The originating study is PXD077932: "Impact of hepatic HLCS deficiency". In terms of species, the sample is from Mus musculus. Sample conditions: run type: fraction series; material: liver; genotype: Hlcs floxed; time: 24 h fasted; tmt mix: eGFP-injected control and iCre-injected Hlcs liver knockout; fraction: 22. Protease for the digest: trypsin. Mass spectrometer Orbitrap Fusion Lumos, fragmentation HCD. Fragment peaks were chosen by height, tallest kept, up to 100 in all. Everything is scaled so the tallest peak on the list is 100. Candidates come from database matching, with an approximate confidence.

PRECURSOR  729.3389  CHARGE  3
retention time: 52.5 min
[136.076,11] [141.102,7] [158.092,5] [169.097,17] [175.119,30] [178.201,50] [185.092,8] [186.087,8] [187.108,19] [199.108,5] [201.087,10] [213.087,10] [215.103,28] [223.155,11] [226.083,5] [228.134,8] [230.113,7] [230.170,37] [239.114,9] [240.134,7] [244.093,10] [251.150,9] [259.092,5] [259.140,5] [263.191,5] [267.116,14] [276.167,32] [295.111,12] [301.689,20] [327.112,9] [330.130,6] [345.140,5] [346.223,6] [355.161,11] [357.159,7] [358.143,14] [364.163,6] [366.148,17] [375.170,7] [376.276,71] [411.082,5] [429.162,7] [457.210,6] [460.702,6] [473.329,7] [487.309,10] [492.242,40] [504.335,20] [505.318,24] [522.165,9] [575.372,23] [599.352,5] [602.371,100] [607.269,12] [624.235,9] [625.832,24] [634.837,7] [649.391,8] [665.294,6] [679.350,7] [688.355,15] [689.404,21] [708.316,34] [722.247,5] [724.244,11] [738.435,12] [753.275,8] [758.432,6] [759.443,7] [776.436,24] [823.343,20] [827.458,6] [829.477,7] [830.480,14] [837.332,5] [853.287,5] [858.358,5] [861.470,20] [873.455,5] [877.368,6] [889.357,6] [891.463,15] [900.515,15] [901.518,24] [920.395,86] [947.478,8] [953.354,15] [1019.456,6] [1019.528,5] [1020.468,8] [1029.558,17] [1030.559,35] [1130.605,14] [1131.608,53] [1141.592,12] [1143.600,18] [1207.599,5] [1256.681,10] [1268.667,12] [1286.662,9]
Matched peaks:
m/z 376.276: y1 +K(+229.16)
m/z 505.318: y2 +E
m/z 602.371: y3 +P
m/z 301.689: y3(2+)
m/z 689.404: y4 +S
m/z 776.436: y5 +S
m/z 891.463: y6 +D
m/z 1019.528: y7 +Q
m/z 295.111: b2 +M(+15.99)F
m/z 366.148: b3 +A
m/z 624.235: b5 +EE
m/z 753.275: b6 +E
m/z 953.354: b8 +AE
m/z 487.309: y2-18
m/z 758.432: y5-18
m/z 873.455: y6-18
m/z 889.357: b8-64
m/z 267.116: a2
m/z 330.130: int. AEE
m/z 345.140: int. TQD
m/z 230.170: tag ion
Putative IDs:
1. M(+15.99)FAEEEAELTQDSSPEK(+229.16) [99%]
Chemical formula: C89[13C]4H145N20[15N]O37S | Monoisotopic mass: 2184.9936 Da | Mass error: +0.6 ppm | Explained intensity: 28% | Bonds covered: 12 of 16 | Protein match: Nucleotide exchange factor SIL1 (Sil1, Q9EPK6) | Taxon: Mus musculus | Observed mass: 2184.995 Da | Order not fixed by the main ion series: M1-F2, A7-E8, L9-T10